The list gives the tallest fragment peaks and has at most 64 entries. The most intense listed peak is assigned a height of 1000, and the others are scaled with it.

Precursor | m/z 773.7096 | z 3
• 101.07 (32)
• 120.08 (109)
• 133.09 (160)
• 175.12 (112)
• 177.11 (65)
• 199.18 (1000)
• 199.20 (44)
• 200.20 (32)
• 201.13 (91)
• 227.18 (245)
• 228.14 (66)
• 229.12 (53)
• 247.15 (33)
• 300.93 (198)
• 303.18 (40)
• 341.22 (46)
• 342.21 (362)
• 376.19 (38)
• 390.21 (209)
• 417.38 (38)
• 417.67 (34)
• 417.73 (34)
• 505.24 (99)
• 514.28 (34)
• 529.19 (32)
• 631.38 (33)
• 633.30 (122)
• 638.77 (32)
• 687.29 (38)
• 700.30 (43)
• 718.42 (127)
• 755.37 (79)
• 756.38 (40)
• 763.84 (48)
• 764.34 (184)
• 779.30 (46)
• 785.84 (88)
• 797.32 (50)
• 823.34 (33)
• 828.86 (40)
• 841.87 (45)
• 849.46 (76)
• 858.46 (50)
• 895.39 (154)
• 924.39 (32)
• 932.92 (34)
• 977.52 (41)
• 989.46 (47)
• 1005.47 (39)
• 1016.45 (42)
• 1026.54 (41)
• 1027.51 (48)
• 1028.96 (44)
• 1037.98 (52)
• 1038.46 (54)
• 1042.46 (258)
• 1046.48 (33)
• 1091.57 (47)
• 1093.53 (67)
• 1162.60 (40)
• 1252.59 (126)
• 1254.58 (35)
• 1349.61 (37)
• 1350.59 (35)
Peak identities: 175.12: y1 +R, 303.18: y3 +GA, 390.21: y4 +S, 505.24: y5 +D, 633.30: y6 +Q, 764.34: y7 +M, 895.39: y8 +M, 1042.46: y9 +F, 1252.59: y11 +PI, 932.92: y16^2, 989.46: y17^2 +L, 227.18: b2 +LI, 342.21: b3 +D, 755.37: b6 +LFE[Cation:Al], 1349.61: y12-NH3, 924.39: y16-NH3^2, 1038.46: y18-NH3^2, 199.18: a2, 201.13: internal-ID-CO, 229.12: internal-ID, 376.19: internal-DLF, 529.19: internal-DLFE[Cation:Al], 101.07: imm Q, 120.08: imm F
Ranking:
* LIDLFEPTNPIFMMQDSGAR plus an aluminium ion in place of three protons (+23.958 Da), site not determined (strong, 90%)
Neutral mass: 2318.107 Da

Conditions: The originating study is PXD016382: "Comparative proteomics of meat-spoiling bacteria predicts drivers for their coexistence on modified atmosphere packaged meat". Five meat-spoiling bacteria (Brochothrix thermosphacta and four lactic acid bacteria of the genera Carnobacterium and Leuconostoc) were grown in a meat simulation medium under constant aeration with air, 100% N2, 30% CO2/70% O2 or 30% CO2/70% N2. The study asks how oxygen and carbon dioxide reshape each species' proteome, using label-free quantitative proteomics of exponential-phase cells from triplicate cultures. Sample details: material: bacterial cells; medium: meat simulation medium; time: exponential growth phase. Digestion: trypsin. The peptide ions were fragmented by HCD; the mass spectrometer was Q Exactive HF-X.